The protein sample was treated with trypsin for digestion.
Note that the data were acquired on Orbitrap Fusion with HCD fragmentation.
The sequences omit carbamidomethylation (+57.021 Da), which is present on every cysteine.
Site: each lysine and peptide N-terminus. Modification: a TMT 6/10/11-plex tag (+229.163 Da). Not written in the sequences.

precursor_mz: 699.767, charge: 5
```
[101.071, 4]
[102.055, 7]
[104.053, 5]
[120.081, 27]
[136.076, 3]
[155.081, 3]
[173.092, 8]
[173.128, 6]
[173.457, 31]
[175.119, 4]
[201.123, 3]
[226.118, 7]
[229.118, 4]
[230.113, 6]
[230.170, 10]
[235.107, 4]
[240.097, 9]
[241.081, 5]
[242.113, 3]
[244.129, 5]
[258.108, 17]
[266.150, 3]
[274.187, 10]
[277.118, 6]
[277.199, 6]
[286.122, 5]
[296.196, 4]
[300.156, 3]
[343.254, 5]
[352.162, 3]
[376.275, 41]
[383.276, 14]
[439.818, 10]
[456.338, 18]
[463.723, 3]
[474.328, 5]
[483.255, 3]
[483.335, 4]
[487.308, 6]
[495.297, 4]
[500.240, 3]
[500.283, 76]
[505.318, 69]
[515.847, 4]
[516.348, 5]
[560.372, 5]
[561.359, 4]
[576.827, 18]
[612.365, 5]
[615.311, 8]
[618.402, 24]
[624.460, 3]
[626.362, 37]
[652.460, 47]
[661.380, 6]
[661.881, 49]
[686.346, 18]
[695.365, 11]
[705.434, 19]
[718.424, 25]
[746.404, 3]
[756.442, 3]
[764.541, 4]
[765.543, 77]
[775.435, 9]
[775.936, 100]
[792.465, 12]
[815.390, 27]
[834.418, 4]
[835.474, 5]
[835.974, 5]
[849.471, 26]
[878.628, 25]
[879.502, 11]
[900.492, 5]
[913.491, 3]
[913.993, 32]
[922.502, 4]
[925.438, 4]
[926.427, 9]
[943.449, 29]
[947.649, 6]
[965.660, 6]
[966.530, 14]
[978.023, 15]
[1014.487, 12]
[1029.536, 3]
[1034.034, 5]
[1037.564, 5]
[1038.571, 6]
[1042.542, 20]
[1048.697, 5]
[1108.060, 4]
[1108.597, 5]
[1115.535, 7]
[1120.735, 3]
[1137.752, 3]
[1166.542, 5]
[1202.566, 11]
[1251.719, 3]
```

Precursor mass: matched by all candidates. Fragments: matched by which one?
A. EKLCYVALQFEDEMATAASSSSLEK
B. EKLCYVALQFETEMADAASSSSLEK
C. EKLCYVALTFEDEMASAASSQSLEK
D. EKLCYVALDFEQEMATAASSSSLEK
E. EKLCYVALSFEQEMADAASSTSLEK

EKLCYVALDFEQEMATAASSSSLEK, option D.

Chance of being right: 0.99
Fragment matches:
Q immonium: 101.071
E immonium: 102.055
M immonium: 104.053
F immonium: 120.081
Y immonium: 136.076
internal-AT-H2O: 155.081
internal-AT: 173.092
internal-SL-CO: 173.128
internal-SL: 201.123
internal-ATA-H2O: 226.118
internal-LD: 229.118
internal-AAS: 230.113
whole tag: 230.170
internal-EQ-H2O: 240.097
internal-ATA: 244.129
internal-EQ: 258.108
internal-FE: 277.118
internal-ALD: 300.156
y1: 376.275
y2-H2O: 487.308
b4^2: 495.297
y2: 505.318
b5^2: 576.827
y3: 618.402
b6^2: 626.362
b7^2: 661.881
y4: 705.434
b8^2: 718.424
y5-NH3: 775.435
b9^2: 775.936
y5: 792.465
b10^2: 849.471
y6: 879.502
b11^2: 913.993
y7: 966.530
b12^2: 978.023
b13-NH3^2: 1034.034
y8: 1037.564
y8 isotope: 1038.571
b13^2: 1042.542
b14^2: 1108.060
y9: 1108.597
b6: 1251.719